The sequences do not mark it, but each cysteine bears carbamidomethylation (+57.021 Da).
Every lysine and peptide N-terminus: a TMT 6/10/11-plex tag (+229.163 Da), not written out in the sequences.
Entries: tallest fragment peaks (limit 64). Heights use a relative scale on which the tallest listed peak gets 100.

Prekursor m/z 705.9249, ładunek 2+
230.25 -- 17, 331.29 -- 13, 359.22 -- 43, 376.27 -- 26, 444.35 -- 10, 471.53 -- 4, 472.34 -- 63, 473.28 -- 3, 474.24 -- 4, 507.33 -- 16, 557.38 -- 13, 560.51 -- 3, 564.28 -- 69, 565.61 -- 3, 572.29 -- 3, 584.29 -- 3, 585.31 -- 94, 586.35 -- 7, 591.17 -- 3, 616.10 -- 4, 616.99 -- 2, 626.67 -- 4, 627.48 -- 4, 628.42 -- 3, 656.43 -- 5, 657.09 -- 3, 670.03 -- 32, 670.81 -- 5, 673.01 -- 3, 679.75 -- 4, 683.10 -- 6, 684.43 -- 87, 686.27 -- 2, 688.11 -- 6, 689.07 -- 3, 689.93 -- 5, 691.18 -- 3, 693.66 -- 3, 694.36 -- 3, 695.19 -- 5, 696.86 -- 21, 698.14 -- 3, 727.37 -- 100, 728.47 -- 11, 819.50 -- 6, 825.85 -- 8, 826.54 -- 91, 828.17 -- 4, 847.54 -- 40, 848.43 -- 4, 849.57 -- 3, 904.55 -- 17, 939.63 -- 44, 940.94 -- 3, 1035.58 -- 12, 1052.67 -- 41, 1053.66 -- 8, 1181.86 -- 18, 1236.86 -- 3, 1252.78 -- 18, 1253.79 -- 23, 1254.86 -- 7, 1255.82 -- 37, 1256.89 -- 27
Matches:
#1 ELIVYGMK: confident
Precursor error: -0.4 ppm
Explained intensity: 74%
Observed mass: 1409.835 Da
Order taken from the database: none
Fragment matches:
  331.29 a1
  359.22 b1
  376.27 y1
  444.35 a2
  472.34 b2
  473.28 b2 isotope
  507.33 y2
  557.38 a3
  564.28 y3
  585.31 b3
  586.35 b3 isotope
  656.43 a4
  684.43 b4
  696.86 precursor-H2O^2
  727.37 y4
  728.47 y4 isotope
  819.50 a5
  826.54 y5
  847.54 b5
  848.43 b5 isotope
  904.55 b6
  939.63 y6
  1035.58 b7
  1052.67 y7
  1053.66 y7 isotope

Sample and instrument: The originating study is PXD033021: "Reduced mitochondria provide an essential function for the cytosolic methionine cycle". In terms of species, the sample is from Paratrimastix pyriformis. The sample: material: cells; tmt channels: differential centrifugation subcellular fractions (LOPIT). The digesting enzyme was trypsin. Acquired on Orbitrap Fusion with CID. Fragment masses are of low resolution, good to about 0.5 m/z.